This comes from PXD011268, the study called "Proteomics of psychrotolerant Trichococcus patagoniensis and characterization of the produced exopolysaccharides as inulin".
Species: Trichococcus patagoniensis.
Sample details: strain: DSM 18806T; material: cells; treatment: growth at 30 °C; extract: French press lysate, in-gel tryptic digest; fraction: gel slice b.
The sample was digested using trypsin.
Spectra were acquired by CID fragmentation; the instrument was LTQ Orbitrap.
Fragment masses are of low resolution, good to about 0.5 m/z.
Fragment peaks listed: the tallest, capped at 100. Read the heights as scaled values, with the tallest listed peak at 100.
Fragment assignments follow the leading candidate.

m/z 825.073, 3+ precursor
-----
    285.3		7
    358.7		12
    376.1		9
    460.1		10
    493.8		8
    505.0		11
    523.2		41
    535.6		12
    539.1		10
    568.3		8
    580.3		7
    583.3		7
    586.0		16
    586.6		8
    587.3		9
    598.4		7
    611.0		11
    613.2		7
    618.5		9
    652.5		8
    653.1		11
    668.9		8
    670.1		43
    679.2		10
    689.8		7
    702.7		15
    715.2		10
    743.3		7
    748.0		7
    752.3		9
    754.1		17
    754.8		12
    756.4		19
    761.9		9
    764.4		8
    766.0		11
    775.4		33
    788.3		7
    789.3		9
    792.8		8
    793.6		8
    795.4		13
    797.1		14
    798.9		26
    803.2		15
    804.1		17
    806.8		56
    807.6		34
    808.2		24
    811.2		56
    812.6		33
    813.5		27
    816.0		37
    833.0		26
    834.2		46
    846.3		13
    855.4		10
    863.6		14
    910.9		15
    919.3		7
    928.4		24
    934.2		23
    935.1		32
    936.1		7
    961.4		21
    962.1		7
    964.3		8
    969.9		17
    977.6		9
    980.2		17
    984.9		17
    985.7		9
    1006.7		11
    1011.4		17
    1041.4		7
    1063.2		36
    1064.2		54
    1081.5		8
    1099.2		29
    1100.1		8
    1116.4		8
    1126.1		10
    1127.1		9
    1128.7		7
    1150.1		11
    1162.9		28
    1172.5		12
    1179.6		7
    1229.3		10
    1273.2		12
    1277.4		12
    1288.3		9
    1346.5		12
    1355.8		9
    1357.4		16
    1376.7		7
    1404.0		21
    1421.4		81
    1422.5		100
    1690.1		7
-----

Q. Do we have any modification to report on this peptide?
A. No, none to report.

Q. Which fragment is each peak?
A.
y4: 505.0
y5 +I: 618.5
y7 +SE: 834.2
y12: 1376.7
y14^2+ +DD: 804.1
y16^2+ +LT: 910.9
b11^2+: 613.2
b17^2+: 928.4
b18^2+ +I: 984.9
b21^2+ +DNT: 1150.1
b12-H2O^2+: 668.9

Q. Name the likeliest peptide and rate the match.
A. MGHITILTDDQEATLSEIDNTR (confidence 98%)

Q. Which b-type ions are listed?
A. b11, b17, b18 and b21.

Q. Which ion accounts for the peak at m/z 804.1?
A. The peak at m/z 804.1 is the ion y14^2+, which here means the last 14 residues (DDQEATLSEIDNTR), charge 2+.

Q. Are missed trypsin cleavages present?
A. Missed sites: 0.

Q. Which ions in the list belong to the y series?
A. y4, y5, y7, y12, y14 and y16.